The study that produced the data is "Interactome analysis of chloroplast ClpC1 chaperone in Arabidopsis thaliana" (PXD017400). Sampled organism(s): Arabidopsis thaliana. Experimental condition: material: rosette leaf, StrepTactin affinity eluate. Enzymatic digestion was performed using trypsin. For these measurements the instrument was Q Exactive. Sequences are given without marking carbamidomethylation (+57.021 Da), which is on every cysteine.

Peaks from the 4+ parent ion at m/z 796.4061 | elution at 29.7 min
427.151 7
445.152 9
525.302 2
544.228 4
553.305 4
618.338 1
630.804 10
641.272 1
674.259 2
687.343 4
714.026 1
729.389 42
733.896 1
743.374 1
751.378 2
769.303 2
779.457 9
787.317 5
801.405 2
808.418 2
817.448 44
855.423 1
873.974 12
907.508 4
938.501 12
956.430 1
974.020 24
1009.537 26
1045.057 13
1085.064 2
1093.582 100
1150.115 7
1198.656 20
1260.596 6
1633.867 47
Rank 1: [Acetyl]-ATDDVNEPLPAAAELPATEAEKQPHKLER
Probability: 0.99
Matched intensity: 91%
From protein: Eukaryotic translation initiation factor isoform 4E (EIF(ISO)4E, O04663)
Residues: 2-30
Precursor neutral mass: 3181.595 Da
What each peak is:
m/z 427.151: b4-H2O
m/z 445.152: b4
m/z 544.228: b5
m/z 618.338: y10^2
m/z 729.389: y20^3
m/z 769.303: b7-H2O
m/z 779.457: y6
m/z 787.317: b7
m/z 808.418: y14-H2O^2
m/z 817.448: y14^2
m/z 873.974: y15^2
m/z 907.508: y7
m/z 938.501: y16^2
m/z 974.020: y17^2
m/z 1009.537: y18^2
m/z 1045.057: y19^2
m/z 1085.064: y20-NH3^2
m/z 1093.582: y20^2
m/z 1150.115: y21^2
m/z 1198.656: y22^2
m/z 1633.867: y14